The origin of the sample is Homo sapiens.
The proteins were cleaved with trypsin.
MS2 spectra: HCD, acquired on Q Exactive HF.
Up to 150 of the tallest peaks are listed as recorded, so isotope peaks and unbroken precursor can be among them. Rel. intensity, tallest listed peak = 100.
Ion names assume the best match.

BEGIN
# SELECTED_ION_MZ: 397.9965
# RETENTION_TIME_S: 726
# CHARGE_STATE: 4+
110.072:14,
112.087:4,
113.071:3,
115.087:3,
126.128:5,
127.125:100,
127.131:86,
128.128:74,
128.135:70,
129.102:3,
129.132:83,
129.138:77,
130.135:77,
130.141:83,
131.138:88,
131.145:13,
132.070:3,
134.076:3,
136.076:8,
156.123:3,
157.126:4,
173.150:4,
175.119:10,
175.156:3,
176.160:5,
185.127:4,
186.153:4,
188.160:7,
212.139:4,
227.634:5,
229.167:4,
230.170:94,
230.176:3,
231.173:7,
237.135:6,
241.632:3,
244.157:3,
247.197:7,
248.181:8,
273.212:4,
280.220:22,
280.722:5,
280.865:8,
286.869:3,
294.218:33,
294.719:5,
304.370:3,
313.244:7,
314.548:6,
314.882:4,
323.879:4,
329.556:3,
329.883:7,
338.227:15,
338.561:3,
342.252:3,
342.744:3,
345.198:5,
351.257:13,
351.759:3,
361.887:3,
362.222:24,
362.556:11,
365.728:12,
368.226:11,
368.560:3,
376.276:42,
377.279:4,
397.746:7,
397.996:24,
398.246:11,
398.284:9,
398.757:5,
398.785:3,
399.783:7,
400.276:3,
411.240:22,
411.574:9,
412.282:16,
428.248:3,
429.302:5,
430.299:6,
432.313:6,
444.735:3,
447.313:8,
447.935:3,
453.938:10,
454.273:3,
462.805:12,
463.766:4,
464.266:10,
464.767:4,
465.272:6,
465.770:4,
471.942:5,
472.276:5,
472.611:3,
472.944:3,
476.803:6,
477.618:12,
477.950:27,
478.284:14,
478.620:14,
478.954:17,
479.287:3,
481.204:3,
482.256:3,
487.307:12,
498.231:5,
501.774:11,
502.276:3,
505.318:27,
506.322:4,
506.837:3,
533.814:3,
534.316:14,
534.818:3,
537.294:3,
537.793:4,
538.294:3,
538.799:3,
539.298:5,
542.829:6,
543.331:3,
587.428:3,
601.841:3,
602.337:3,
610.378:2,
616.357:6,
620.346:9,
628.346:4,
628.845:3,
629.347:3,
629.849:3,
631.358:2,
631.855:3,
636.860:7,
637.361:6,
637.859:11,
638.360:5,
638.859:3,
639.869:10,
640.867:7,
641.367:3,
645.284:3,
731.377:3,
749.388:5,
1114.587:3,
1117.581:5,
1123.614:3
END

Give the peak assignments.
y1 at 376.276, y2 at 505.318, y3 at 620.346, y4 at 749.388, y6 2+ at 501.774, b1 at 587.428, b1 2+ at 294.218, b2 2+ at 342.744, b3 3+ at 280.865, b4 3+ at 323.879, b5 2+ at 542.829, b5 3+ at 362.222, y2-H2O at 487.307, y2-H2O 2+ at 244.157, y3-H2O at 602.337, y4-H2O at 731.377, y5-NH3 2+ at 444.735, b3-NH3 2+ at 412.282, b4-NH3 2+ at 476.803, b5-NH3 2+ at 534.316, precursor 4+ at 397.996, internal PRED at 498.231, R-NH3 immonium at 112.087, tag ion at 230.170, reporter ion at 126.128, reporter ion at 127.125, reporter ion at 127.131, reporter ion at 128.128, reporter ion at 128.135, reporter ion at 129.132, reporter ion at 129.138, reporter ion at 130.135, reporter ion at 130.141, reporter ion at 131.138, reporter ion at 131.145, tag ion isotope at 231.173, b1 2+ isotope at 294.719, b5 3+ isotope at 362.556, y1 isotope at 377.279, precursor 4+ isotope at 398.246, y6 2+ isotope at 502.276, y2 isotope at 506.322, b5-NH3 2+ isotope at 534.818, b5 2+ isotope at 543.331

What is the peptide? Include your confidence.
(tmt)-K(tmt)PREDEK(tmt)
Probability correct: 99%

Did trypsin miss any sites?
Yes, 1: after R3.